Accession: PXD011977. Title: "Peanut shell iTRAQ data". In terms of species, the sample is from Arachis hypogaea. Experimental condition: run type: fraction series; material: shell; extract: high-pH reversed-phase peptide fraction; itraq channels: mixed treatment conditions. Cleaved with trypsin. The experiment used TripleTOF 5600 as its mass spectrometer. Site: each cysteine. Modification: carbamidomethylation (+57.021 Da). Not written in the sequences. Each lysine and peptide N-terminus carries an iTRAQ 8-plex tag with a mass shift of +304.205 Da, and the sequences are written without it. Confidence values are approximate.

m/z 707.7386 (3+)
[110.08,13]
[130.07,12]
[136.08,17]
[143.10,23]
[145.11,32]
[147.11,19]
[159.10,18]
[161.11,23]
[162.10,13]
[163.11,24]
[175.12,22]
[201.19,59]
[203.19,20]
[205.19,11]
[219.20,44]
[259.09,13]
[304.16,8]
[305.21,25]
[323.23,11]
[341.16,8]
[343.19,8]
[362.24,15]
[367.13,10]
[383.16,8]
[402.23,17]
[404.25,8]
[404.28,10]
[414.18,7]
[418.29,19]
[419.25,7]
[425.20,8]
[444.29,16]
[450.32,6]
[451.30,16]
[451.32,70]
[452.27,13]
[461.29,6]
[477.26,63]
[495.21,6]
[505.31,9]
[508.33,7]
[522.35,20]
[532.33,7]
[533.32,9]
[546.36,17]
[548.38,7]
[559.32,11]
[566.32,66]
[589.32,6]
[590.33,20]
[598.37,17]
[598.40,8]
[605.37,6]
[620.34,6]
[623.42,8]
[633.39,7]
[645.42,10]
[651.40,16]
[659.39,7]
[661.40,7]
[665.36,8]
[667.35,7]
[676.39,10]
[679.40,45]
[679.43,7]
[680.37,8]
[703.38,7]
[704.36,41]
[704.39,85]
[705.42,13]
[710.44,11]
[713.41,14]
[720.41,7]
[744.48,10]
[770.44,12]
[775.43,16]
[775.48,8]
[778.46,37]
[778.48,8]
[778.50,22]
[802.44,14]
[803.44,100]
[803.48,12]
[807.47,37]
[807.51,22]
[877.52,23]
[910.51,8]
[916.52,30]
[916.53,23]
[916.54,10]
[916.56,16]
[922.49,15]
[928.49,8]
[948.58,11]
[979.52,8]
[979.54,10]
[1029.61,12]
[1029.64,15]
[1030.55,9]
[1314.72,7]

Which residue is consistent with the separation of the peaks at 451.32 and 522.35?
It works out to 71.03, which fits alanine (A) (residue mass 71.04).

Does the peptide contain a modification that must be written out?
No, none to report.

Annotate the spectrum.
[(305.21, "whole tag"), (362.24, "b1+"), (404.25, "y5++"), (451.32, "y1+"), (477.26, "b2+"), (522.35, "y2+"), (590.33, "b3+"), (676.39, "a4+"), (704.39, "b4+"), (710.44, "y4+"), (807.47, "y5+"), (916.54, "b6+"), (979.54, "y7+"), (1029.64, "b7+")]

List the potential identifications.
GDINVLLLGDPSTAK (very high, 99%)

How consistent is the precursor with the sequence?
The mass error is -17.1 ppm, as the calculated m/z is 707.7507.